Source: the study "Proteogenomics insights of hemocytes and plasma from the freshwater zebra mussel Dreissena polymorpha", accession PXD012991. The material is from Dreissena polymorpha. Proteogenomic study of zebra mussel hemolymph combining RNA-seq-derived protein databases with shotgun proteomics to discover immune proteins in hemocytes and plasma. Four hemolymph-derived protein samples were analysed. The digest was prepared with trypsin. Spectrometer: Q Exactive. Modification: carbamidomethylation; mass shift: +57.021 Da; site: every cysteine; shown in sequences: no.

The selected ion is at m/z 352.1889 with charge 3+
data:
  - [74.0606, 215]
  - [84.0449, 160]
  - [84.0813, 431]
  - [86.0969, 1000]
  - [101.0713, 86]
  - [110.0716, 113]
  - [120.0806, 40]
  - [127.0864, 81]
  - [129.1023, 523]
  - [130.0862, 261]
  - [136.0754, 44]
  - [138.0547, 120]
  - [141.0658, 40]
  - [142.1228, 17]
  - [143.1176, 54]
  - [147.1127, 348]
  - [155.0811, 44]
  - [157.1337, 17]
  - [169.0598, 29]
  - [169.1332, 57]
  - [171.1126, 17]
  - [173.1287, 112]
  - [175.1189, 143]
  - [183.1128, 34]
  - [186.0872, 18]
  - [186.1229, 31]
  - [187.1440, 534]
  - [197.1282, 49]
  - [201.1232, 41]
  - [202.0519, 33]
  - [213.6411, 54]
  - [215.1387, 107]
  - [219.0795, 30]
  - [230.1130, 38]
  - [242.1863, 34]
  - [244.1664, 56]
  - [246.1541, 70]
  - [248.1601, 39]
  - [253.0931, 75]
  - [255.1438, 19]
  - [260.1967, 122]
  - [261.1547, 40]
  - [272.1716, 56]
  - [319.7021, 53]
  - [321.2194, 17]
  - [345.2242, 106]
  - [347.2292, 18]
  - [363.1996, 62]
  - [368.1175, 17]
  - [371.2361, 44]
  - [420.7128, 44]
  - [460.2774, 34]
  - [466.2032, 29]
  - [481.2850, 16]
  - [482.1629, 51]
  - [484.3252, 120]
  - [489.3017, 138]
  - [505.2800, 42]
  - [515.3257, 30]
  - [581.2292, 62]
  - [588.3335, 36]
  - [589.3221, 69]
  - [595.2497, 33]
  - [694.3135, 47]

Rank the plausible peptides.
TLDHDNVLK
ID confidence: 99%
Alternative assignments: nothing close

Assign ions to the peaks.
immonium L/I at 86.0969; a(2) at 187.1440; y(1)-H2O at 129.1023; immonium K-NH3 at 84.0813; y(1) at 147.1127; y(1)-NH3 at 130.0862; y(1)^2 at 74.0606; y(2) at 260.1967; immonium H at 110.0716; b(2) at 215.1387; internal DH at 253.0931; y(6)^2 at 363.1996; internal DHDN at 482.1629; b(2)-H2O at 197.1282; y(7)^2 at 420.7128; y(5) at 588.3335; y(2)-H2O at 242.1863; internal HDNV at 466.2032; internal DHD at 368.1175